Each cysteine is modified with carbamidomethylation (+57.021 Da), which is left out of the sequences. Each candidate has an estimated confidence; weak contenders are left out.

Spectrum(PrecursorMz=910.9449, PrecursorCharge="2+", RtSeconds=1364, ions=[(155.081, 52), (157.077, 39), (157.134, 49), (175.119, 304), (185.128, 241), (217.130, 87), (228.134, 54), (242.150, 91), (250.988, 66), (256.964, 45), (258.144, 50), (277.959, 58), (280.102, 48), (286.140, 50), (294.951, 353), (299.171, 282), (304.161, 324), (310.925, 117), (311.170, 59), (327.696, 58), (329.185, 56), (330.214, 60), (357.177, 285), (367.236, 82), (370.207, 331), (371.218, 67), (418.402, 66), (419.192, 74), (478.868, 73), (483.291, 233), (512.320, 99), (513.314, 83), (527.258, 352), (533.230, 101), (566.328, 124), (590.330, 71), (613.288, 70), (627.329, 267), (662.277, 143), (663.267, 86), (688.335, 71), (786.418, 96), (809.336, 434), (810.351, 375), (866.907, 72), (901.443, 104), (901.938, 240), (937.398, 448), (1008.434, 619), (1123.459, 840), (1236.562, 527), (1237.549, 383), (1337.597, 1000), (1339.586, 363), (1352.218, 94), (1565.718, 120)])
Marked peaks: 175.119 [y1] | 228.134 [b2] | 299.171 [b3] | 304.161 [y2] | 419.192 [y3] | 533.230 [y4] | 662.277 [y5] | 809.336 [y6] | 901.938 [parent-H2O 2+] | 937.398 [y7] | 1008.434 [y8] | 1123.459 [y9] | 1236.562 [y10] | 1337.597 [y11]
First choice: (+43.01)-IAAGKTLDAQFENDER [very likely]
Molecular formula: C76H121N23O29
Monoisotopic mass: 1819.8701 Da
Share of listed intensity explained: 49%
Cleavages seen: 13 of 15
Taxon: Homo sapiens
Precursor neutral mass: 1819.875 Da
Order not shown by the fragments: I1-A2, G4-K5

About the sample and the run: The specimen is from Homo sapiens. Sample conditions: run type: fraction series; strain: Jurkat; material: cell lysate; extract: ubiquitinated peptides (COFRADIC enrichment); method: Q Exactive. Peptides were produced with trypsin as the protease. Ion dissociation was performed by HCD.